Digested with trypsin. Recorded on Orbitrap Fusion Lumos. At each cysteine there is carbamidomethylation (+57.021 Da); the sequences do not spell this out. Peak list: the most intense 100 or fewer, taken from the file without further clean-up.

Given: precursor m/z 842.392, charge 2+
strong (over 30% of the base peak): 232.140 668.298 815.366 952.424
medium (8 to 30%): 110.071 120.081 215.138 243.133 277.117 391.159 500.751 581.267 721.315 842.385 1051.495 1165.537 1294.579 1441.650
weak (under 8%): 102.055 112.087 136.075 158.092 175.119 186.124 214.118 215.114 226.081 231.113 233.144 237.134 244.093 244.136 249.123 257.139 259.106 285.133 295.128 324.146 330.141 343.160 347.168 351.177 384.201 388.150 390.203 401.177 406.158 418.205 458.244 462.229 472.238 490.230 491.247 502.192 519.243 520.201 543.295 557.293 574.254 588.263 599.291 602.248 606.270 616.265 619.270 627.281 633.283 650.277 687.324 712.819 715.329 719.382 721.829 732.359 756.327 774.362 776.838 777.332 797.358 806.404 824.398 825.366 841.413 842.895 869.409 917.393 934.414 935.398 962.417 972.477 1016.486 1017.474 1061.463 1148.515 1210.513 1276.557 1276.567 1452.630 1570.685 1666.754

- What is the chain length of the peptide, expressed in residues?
  14 residues.

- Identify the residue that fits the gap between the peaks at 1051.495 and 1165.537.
  Spacing 114.042 -> asparagine (N), residue mass 114.043.

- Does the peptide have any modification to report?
  Negative.

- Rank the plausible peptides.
  IEFENVHFSYADGR 0.99

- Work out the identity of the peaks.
  102.055 (imm E) | 110.071 (imm H) | 112.087 (imm R-NH3) | 120.081 (imm F) | 136.075 (imm Y) | 158.092 (y1-NH3) | 175.119 (y1) | 186.124 (internal NV-CO) | 214.118 (internal NV) | 215.114 (y2-NH3) | 215.138 (a2) | 226.081 (internal EN-H2O) | 232.140 (y2) | 233.144 (y2 13C) | 237.134 (internal VH) | 243.133 (b2) | 244.093 (internal EN) | 244.136 (b2 13C) | 249.123 (internal EF-CO) | 257.139 (internal HF-CO) | 259.106 (internal EF-H2O) | 277.117 (internal EF) | 285.133 (internal HF) | 330.141 (y3-NH3) | 343.160 (internal ENV) | 347.168 (y3) | 351.177 (internal NVH) | 384.201 (internal VHF) | 388.150 (internal EFE-H2O) | 390.203 (b3) | 391.159 (internal FEN) | 401.177 (y4-NH3) | 406.158 (internal EFE) | 418.205 (y4) | 490.230 (internal FENV) | 491.247 (a4) | 519.243 (b4) | 520.201 (internal EFEN) | 581.267 (y5) | 616.265 (b5-NH3) | 633.283 (b5) | 668.298 (y6) | 712.819 (y12-NH3 2+) | 715.329 (b6-NH3) | 732.359 (b6) | 776.838 (y13-H2O 2+) | 777.332 (y13-NH3 2+) | 797.358 (y7-H2O) | 815.366 (y7) | 841.413 (a7) | 842.385 (prec 2+) | 869.409 (b7) | 934.414 (y8-H2O) | 935.398 (y8-NH3) | 952.424 (y8) | 1016.486 (b8) | 1051.495 (y9) | 1148.515 (y10-NH3) | 1165.537 (y10) | 1276.567 (y11-H2O) | 1294.579 (y11) | 1441.650 (y12) | 1452.630 (b12) | 1570.685 (y13)

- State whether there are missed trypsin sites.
  No, none.

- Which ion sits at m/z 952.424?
  m/z 952.424 corresponds to y8, i.e. the last 8 residues (HFSYADGR), charge 1+.

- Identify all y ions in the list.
  y1, y2, y3, y4, y5, y6, y7, y8, y9, y10, y11, y12 and y13.